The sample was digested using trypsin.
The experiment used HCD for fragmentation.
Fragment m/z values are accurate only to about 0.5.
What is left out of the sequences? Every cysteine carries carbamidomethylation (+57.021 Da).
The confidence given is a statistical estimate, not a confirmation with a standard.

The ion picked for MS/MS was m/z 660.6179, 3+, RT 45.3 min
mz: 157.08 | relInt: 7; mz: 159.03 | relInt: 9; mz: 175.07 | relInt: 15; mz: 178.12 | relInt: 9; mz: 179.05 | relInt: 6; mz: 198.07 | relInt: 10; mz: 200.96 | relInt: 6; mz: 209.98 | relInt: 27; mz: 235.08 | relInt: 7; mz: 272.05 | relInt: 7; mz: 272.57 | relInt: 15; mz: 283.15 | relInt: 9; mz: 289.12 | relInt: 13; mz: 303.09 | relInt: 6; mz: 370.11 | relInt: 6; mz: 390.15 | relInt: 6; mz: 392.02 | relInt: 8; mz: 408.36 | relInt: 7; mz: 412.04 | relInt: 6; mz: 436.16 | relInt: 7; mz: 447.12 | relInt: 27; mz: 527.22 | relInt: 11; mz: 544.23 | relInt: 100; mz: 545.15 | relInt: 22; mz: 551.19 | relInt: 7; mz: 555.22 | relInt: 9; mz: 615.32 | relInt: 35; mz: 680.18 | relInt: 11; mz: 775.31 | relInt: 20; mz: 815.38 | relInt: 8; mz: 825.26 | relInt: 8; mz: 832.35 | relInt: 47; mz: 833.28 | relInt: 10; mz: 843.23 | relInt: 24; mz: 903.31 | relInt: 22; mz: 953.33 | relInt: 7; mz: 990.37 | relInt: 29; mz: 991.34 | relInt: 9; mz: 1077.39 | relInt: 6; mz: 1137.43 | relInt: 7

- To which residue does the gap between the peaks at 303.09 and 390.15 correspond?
  The match is serine (S): gap 87.06, residue mass 87.03.

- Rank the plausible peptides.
  CKFDEYFSAGCAPGSQR, probability 99%

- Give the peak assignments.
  [(157.08, "y1-H2O"), (175.07, "y1"), (272.05, "b2-NH3"), (272.57, "y5^2"), (289.12, "b2"), (303.09, "y2"), (390.15, "y3"), (436.16, "b3"), (447.12, "y4"), (527.22, "y5-NH3"), (544.23, "y5"), (545.15, "y5 isotope"), (551.19, "b4"), (615.32, "y6"), (680.18, "b5"), (775.31, "y7"), (825.26, "b6-H2O"), (832.35, "y8"), (833.28, "y8 isotope"), (843.23, "b6"), (903.31, "y9 or b16^2"), (990.37, "b7 or y10"), (1077.39, "b8"), (1137.43, "y11")]